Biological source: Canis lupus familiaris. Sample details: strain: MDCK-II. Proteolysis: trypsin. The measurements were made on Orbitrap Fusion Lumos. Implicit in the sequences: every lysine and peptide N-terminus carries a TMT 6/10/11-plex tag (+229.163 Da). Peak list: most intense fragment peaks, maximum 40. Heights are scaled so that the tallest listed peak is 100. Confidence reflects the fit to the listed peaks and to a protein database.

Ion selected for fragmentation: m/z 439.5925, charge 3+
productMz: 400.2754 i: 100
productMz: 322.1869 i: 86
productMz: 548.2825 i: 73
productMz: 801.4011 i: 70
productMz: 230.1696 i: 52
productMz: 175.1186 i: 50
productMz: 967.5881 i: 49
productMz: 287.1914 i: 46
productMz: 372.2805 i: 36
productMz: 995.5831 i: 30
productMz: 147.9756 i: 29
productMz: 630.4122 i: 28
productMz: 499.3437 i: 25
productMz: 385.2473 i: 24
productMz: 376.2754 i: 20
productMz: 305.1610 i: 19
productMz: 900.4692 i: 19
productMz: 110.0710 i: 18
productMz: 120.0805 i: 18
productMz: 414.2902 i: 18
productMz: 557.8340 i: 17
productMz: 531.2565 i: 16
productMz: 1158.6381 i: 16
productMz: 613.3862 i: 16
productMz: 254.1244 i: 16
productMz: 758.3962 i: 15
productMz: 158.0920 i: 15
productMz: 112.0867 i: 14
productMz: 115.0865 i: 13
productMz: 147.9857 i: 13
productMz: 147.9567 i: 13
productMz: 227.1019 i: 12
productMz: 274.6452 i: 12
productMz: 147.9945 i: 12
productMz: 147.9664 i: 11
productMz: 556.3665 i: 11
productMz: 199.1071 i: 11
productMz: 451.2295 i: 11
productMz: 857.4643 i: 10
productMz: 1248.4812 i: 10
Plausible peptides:
1. GLVGGRPEFR (99%)
Elemental formula: C56[13C]4H98N17[15N]O15; Mass error: -0.5 ppm; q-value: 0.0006; Measured neutral mass: 1315.756 Da; Specificity: one end was not made by the enzyme
Peak annotations:
productMz: 400.2754 i: 100 ann: b2
productMz: 322.1869 i: 86 ann: y2
productMz: 548.2825 i: 73 ann: y4
productMz: 801.4011 i: 70 ann: y7-NH3
productMz: 230.1696 i: 52 ann: whole tag
productMz: 175.1186 i: 50 ann: y1
productMz: 967.5881 i: 49 ann: a8
productMz: 287.1914 i: 46 ann: b1
productMz: 372.2805 i: 36 ann: a2
productMz: 995.5831 i: 30 ann: b8
productMz: 147.9756 i: 29 ann: unknown
productMz: 630.4122 i: 28 ann: unknown
productMz: 499.3437 i: 25 ann: b3
productMz: 385.2473 i: 24 ann: b6++
productMz: 376.2754 i: 20 ann: unknown
productMz: 305.1610 i: 19 ann: y2-NH3
productMz: 900.4692 i: 19 ann: y8-NH3
productMz: 110.0710 i: 18 ann: unknown
productMz: 120.0805 i: 18 ann: imm F
productMz: 414.2902 i: 18 ann: unknown
productMz: 557.8340 i: 17 ann: unknown
productMz: 531.2565 i: 16 ann: y4-NH3
productMz: 1158.6381 i: 16 ann: unknown
productMz: 613.3862 i: 16 ann: b5
productMz: 254.1244 i: 16 ann: unknown
productMz: 758.3962 i: 15 ann: unknown
productMz: 158.0920 i: 15 ann: y1-NH3
productMz: 112.0867 i: 14 ann: imm R-NH3
productMz: 115.0865 i: 13 ann: unknown
productMz: 147.9857 i: 13 ann: unknown
productMz: 147.9567 i: 13 ann: unknown
productMz: 227.1019 i: 12 ann: internal-PE
productMz: 274.6452 i: 12 ann: y4++
productMz: 147.9945 i: 12 ann: unknown
productMz: 147.9664 i: 11 ann: unknown
productMz: 556.3665 i: 11 ann: b4
productMz: 199.1071 i: 11 ann: internal-PE-CO
productMz: 451.2295 i: 11 ann: y3
productMz: 857.4643 i: 10 ann: unknown
productMz: 1248.4812 i: 10 ann: unknown